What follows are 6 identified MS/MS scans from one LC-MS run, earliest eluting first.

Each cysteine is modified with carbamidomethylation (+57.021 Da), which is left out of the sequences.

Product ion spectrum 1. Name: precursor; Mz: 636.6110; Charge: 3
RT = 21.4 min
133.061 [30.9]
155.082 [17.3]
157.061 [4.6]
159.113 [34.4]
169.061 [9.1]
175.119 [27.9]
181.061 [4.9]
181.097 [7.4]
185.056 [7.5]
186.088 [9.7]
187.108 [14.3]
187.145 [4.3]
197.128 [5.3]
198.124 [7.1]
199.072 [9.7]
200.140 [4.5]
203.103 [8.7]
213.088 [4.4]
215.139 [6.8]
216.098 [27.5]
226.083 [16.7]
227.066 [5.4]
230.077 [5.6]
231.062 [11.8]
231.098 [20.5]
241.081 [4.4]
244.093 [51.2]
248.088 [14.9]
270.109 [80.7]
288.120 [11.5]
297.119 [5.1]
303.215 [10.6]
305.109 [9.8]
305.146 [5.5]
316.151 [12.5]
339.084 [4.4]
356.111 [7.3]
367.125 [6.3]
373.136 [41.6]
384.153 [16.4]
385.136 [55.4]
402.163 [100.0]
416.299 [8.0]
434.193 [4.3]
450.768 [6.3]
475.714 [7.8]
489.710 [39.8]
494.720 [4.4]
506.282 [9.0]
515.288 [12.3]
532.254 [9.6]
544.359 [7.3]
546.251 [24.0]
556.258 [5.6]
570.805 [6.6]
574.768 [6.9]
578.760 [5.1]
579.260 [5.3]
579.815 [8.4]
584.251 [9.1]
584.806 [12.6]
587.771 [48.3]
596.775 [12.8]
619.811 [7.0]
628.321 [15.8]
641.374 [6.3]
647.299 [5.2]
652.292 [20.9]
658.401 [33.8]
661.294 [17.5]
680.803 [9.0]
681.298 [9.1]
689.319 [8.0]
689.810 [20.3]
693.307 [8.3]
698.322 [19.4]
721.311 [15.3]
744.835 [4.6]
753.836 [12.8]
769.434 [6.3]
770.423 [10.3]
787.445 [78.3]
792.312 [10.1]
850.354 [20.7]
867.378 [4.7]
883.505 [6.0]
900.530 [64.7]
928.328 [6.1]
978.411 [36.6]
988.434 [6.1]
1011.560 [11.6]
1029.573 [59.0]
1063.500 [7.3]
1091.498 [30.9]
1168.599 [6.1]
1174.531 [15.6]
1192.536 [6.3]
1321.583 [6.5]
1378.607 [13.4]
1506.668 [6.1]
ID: SVEMHHEQLTEGQPGDN (0.99)
Monoisotopic mass: 1906.8116 Da | Explained intensity: 53% | Peptide ends: one end was not made by the enzyme
Fragment matches:
mz,ion
133.061,y1 +N
248.088,y2 +D
305.109,y3 +G
402.163,y4 +P
187.108,b2 +SV
316.151,b3 +E
584.251,b5 +MH
721.311,b6 +H
850.354,b7 +E
978.411,b8 +Q
489.710,b8^2
1091.498,b9 +L
546.251,b9^2
1192.536,b10 +T
596.775,b10^2
1321.583,b11 +E
661.294,b11^2
1378.607,b12 +G
689.810,b12^2
1506.668,b13 +Q
753.836,b13^2
230.077,y2-18
231.062,y2-17
384.153,y4-18
385.136,y4-17
1174.531,b10-18
587.771,b10-18^2
652.292,b11-18^2
680.803,b12-18^2
681.298,b12-17^2
744.835,b13-18^2
159.113,a2
556.258,a5
1063.500,a9
155.082,int PG
186.088,int GQ
187.145,int LT-28
197.128,int LT-18
203.103,int TE-28
213.088,int TE-18
215.139,int LT
231.098,int TE
270.109,int PGD
288.120,int TEG

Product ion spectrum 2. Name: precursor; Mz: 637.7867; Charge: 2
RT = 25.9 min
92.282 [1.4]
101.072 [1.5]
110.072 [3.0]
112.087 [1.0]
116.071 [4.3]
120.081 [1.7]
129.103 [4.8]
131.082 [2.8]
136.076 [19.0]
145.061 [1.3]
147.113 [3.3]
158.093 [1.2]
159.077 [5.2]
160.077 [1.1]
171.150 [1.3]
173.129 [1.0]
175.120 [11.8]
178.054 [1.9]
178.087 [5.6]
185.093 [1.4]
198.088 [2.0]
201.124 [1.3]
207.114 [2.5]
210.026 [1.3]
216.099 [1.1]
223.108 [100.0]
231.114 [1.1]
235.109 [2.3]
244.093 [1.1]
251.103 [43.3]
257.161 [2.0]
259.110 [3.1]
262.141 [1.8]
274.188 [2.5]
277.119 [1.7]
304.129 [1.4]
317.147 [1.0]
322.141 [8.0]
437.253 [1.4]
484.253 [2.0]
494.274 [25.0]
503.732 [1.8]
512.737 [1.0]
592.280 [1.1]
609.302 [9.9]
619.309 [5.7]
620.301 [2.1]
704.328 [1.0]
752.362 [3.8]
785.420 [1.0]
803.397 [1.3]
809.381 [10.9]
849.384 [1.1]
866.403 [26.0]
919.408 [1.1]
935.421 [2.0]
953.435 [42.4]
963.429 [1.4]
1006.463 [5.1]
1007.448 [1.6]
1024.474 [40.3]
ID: SYASGGE[Methyl]DGYVR (0.90)
Monoisotopic mass: 1273.5575 Da | Explained intensity: 86%
Fragment matches:
mz,ion
175.120,y1 +R
274.188,y2 +V
437.253,y3 +Y
494.274,y4 +G
609.302,y5 +D
752.362,y6 +E[Methyl]
809.381,y7 +G
866.403,y8 +G
953.435,y9 +S
1024.474,y10 +A
512.737,y10^2
251.103,b2 +SY
322.141,b3 +A
158.093,y1-17
257.161,y2-17
592.280,y5-17
849.384,y8-17
935.421,y9-18
1006.463,y10-18
1007.448,y10-17
503.732,y10-18^2
304.129,b3-18
223.108,a2
131.082,int AS-28
145.061,int SG
159.077,int AS
198.088,int ASG-18
207.114,int YA-28
216.099,int ASG
235.109,int YA
112.087,Imm-R-17
136.076,Imm-Y

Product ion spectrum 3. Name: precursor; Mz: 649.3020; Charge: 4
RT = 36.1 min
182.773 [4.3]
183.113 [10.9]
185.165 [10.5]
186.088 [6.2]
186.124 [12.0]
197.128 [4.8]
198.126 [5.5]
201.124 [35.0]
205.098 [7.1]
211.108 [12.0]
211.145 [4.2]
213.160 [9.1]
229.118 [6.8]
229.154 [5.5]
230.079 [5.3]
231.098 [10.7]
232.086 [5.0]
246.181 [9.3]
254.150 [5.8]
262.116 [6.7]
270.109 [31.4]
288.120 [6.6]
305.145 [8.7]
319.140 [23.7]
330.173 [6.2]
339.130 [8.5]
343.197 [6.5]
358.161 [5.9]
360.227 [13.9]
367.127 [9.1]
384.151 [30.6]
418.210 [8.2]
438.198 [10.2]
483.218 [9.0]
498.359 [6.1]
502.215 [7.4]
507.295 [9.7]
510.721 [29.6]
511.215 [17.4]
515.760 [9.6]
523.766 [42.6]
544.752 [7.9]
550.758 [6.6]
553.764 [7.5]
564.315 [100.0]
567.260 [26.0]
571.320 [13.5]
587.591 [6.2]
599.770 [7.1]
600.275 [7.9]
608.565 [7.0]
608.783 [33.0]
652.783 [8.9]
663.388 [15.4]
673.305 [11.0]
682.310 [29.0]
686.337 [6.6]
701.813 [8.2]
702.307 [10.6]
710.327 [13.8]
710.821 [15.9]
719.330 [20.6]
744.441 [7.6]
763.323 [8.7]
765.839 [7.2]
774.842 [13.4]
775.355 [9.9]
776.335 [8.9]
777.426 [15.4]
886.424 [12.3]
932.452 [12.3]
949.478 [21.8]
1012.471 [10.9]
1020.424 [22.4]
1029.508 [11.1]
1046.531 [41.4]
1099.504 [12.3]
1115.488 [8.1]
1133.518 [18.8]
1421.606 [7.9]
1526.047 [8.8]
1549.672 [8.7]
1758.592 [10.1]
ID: [Acetyl]-SVEMHHEQLTEGQPGDNVGFNVK (0.85)
Monoisotopic mass: 2593.1867 Da | Explained intensity: 67%
Fragment matches:
mz,ion
246.181,y2 +VK
360.227,y3 +N
507.295,y4 +F
254.150,y4^2
564.315,y5 +G
663.388,y6 +V
777.426,y7 +N
949.478,y9 +GD
1046.531,y10 +P
523.766,y10^2
229.118,b2 +[Acetyl]-SV
358.161,b3 +E
763.323,b6 +MHH
1020.424,b8 +EQ
510.721,b8^2
1133.518,b9 +L
567.260,b9^2
682.310,b11^2 +TE
710.821,b12^2 +G
774.842,b13^2 +Q
229.154,y2-17
343.197,y3-17
932.452,y9-17
1029.508,y10-17
211.108,b2-18
1115.488,b9-18
608.783,b10-18^2
673.305,b11-18^2
701.813,b12-18^2
702.307,b12-17^2
765.839,b13-18^2
201.124,a2
186.088,int GQ
205.098,int GF
230.079,int DN
231.098,int TE
270.109,int PGD
288.120,int TEG
319.140,int GFN
384.151,int PGDN
418.210,int NVGF
483.218,int PGDNV

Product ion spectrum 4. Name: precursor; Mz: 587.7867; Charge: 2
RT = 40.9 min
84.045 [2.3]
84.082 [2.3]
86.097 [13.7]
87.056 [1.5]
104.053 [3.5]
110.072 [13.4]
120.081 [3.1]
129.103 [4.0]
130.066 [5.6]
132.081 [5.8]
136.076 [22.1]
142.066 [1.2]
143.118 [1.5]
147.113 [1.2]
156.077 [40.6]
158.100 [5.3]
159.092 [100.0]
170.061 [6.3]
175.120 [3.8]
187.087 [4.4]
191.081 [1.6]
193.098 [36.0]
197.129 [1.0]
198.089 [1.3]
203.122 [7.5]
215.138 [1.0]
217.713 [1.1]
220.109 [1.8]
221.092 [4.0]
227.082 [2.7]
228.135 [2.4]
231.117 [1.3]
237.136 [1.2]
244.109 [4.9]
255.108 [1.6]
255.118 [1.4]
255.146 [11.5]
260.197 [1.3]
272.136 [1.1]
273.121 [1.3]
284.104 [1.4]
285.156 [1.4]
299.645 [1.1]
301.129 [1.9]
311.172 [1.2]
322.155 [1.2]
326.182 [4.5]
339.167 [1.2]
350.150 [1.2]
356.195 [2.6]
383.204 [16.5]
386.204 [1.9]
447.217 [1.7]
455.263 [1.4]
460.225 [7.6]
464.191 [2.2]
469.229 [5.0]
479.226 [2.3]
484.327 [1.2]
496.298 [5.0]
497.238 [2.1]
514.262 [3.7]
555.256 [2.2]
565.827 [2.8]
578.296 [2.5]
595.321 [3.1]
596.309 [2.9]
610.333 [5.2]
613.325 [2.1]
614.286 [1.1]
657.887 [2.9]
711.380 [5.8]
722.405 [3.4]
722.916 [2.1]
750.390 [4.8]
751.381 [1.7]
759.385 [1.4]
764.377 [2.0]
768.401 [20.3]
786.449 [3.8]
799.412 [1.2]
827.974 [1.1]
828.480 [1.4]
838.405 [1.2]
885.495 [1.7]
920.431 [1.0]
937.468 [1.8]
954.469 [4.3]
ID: GYWGTNLGAVH (0.99)
Monoisotopic mass: 1173.5567 Da | Explained intensity: 69% | Peptide ends: one end was not made by the enzyme
Fragment matches:
mz,ion
156.077,y1 +H
255.146,y2 +V
326.182,y3 +A
383.204,y4 +G
610.333,y6 +NL
711.380,y7 +T
356.195,y7^2
768.401,y8 +G
221.092,b2 +GY
464.191,b4 +WG
920.431,b9
237.136,y2-18
750.390,y8-18
751.381,y8-17
469.229,y9-17^2
193.098,a2
228.135,int NL
244.109,int WG
255.108,int GTN-18
273.121,int GTN
285.156,int NLG
322.155,int YW-28
350.150,int YW
386.204,int GTNL
86.097,Imm-L/I
87.056,Imm-N
110.072,Imm-H
136.076,Imm-Y
159.092,Imm-W

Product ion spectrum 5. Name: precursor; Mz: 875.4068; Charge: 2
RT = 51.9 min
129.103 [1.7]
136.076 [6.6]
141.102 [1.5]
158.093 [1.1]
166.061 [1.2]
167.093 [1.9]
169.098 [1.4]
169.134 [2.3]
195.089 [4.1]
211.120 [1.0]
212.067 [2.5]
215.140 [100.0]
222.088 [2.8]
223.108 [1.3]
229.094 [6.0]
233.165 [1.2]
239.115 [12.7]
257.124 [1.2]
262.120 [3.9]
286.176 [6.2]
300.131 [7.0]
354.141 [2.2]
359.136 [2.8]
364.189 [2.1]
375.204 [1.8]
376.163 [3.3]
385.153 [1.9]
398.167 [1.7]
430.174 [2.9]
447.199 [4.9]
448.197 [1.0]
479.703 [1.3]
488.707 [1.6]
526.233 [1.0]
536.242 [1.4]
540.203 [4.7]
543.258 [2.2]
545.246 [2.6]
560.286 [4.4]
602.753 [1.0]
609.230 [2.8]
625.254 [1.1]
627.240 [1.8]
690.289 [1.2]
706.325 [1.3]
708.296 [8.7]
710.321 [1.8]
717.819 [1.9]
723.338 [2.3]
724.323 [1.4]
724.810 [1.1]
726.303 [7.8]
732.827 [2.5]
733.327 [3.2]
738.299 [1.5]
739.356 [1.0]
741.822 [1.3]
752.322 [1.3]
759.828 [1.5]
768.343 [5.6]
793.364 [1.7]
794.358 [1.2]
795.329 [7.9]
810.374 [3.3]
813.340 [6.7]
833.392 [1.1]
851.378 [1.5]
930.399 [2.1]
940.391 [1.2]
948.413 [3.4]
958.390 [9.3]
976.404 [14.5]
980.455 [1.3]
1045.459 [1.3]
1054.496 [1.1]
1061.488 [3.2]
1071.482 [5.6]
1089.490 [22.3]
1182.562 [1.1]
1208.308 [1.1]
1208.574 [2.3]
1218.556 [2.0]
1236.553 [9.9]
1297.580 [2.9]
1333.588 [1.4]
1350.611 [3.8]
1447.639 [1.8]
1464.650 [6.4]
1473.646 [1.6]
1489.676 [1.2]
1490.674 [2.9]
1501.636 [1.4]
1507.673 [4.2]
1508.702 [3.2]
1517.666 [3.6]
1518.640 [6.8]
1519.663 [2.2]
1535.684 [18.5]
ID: THN[Deamidated]GESVSYLFNNAPV (0.98)
Monoisotopic mass: 1748.8006 Da | Explained intensity: 77%
Fragment matches:
mz,ion
215.140,y2 +PV
286.176,y3 +A
239.115,b2 +TH
354.141,b3 +N[Deamidated]
540.203,b5 +GE
627.240,b6 +S
726.303,b7 +V
813.340,b8 +S
976.404,b9 +Y
488.707,b9^2
1089.490,b10 +L
545.246,b10^2
1236.553,b11 +F
1350.611,b12 +N
1464.650,b13 +N
732.827,b13^2
1535.684,b14 +A
768.343,b14^2
609.230,b6-18
708.296,b7-18
795.329,b8-18
398.167,b8-18^2
958.390,b9-18
479.703,b9-18^2
1071.482,b10-18
536.242,b10-18^2
1218.556,b11-18
1333.588,b12-17
1517.666,b14-18
1518.640,b14-17
759.828,b14-17^2
211.120,a2
948.413,a9
1061.488,a10
141.102,int AP-28
169.098,int AP
229.094,int NN
262.120,int FN
300.131,int NNA
364.189,int SYL
375.204,int LFN
376.163,int FNN
447.199,int FNNA
136.076,Imm-Y
733.327,b13^2 13C

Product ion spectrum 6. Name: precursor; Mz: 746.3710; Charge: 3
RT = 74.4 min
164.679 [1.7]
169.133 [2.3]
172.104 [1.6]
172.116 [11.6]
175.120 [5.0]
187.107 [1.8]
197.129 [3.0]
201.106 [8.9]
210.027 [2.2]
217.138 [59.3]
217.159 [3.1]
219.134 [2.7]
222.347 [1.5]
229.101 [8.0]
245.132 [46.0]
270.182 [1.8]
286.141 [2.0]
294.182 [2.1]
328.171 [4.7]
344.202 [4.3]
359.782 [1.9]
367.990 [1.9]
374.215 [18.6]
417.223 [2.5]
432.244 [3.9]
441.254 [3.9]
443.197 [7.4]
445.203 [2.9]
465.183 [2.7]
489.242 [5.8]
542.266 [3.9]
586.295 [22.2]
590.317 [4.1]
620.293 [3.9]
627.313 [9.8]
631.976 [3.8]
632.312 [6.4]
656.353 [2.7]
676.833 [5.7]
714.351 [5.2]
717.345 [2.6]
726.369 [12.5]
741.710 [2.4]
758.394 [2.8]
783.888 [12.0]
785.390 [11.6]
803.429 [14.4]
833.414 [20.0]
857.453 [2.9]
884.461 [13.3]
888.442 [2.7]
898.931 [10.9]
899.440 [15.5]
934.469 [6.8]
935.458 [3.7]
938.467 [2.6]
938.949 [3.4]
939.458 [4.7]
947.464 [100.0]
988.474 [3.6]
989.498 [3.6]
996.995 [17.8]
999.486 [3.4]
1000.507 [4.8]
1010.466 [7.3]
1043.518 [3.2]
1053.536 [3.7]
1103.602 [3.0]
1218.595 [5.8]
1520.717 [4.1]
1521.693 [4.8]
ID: MIVPMVDVIFADVAQPDQAR with a sodium ion in place of a proton (+21.982 Da) (unlocalised) (0.90)
Fragment matches:
mz,ion
175.120,y1 +R
374.215,y3 +QA
489.242,y4 +D
586.295,y5 +P
714.351,y6 +Q
785.390,y7 +A
884.461,y8 +V
620.293,y11^2 +FAD[Cation:Na]
676.833,y12^2 +I
726.369,y13^2 +V
783.888,y14^2 +D
833.414,y15^2 +V
898.931,y16^2 +M
947.464,y17^2 +P
631.976,y17^3
996.995,y18^2 +V
1053.536,y19^2 +I
245.132,b2 +MI
344.202,b3 +V
441.254,b4 +P
938.949,y17-17^2
988.474,y18-17^2
217.138,a2
169.133,int VP-28
197.129,int VP
201.106,int PM-28
229.101,int PM
328.171,int VPM
443.197,int PMVD
542.266,int PMVDV
632.312,y17^3 13C
899.440,y16^2 13C
939.458,y17-17^2 13C

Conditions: Taxonomy: Fusarium graminearum. Stress granule-enriched fraction separated by SDS-PAGE; bands excised and trypsin digested; EASY-nLC-1000 with PepMap C18, 90 min gradient; Q Exactive, positive mode, data-dependent top-10 HCD. enzyme=trypsin. Note that the instrument was Q Exactive.